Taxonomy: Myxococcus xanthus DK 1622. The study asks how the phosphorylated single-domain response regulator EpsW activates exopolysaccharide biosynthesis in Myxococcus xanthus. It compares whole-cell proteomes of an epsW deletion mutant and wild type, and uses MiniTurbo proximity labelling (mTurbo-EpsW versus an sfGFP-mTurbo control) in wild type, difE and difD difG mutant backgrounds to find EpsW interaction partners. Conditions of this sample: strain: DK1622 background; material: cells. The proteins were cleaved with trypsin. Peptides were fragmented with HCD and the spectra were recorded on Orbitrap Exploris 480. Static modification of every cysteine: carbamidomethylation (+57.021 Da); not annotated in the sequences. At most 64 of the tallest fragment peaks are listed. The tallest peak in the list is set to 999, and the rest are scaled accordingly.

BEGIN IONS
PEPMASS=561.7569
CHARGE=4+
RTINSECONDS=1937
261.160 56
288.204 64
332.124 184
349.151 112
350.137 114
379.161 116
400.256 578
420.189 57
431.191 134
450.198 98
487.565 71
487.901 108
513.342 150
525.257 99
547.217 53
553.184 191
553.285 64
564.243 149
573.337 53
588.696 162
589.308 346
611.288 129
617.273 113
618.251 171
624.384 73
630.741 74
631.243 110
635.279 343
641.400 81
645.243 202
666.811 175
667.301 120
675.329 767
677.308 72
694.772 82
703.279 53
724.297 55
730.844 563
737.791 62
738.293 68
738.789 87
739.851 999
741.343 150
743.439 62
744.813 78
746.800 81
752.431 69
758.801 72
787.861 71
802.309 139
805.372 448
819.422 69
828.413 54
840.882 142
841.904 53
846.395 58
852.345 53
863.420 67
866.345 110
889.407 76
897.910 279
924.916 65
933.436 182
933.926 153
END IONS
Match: SQYANAMEGDALWQQLPVGK + a calcium ion in place of two protons (+37.947 Da) (site open) 0.40
Measured neutral mass: 2242.998 Da
Labelled peaks: y4 400.256, y5 513.342, y6 641.400, y12(2+) 675.329, y13(2+) 739.851, y14(2+) 805.372, y15(2+) 840.882, y16(2+) 897.910, y17(2+) 933.436, b3 379.161, b4 450.198, b5 564.243, b6 635.279, y7-17 752.431, y12-17(2+) 666.811, y13-18(2+) 730.844, y16-17(2+) 889.407, y17-17(2+) 924.916, b5-17 547.217, b6-18 617.273, b6-17 618.251, internal YAN 349.151, internal YANA 420.189